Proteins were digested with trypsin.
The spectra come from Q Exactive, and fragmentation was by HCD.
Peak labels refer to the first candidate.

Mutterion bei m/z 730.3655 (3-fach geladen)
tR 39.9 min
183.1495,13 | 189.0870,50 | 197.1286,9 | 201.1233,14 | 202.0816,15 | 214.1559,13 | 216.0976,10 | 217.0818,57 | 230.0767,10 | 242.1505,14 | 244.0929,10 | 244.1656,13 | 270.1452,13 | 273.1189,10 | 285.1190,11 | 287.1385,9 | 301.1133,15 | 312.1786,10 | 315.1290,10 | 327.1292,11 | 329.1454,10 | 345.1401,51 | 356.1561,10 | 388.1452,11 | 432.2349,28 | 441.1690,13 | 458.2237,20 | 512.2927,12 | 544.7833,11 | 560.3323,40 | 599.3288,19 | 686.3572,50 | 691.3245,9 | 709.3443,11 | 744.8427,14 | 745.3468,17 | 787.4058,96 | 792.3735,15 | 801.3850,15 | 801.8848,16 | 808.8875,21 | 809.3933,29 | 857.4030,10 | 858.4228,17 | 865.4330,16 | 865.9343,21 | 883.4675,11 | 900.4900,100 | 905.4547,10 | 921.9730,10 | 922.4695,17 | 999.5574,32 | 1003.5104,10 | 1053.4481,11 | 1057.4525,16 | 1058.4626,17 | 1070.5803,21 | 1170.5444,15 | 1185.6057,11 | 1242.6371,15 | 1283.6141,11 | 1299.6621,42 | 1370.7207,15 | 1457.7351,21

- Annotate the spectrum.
  y2 at 312.18, y4 at 512.29, y5 at 599.33, y6 at 686.36, y7 at 787.41, y8 at 900.49, y9 at 999.56, y10 at 1070.58, y11 at 1185.61, y12 at 1242.64, y13 at 1299.66, y14 at 1370.72, y15 at 1457.74, b3 at 287.14, y8-NH3 at 883.47, b4-H2O at 356.16, b9-H2O at 801.39, SAG internal at 216.10, GGD internal at 230.08, GDA internal at 244.09, NSA internal at 273.12, AGGD internal at 301.11

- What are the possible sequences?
  ATNSASSLSAGGDAVLTSSSLHR
Confidence: 99%
Not ruled out: none found

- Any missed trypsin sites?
  No, none.

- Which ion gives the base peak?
  The signal at m/z 900.4900 corresponds to y8, namely the last 8 residues (LTSSSLHR), charge 1+.

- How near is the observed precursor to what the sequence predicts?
  Using the theoretical m/z of 730.3646, one obtains an error of +1.2 ppm.

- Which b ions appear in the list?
  b3.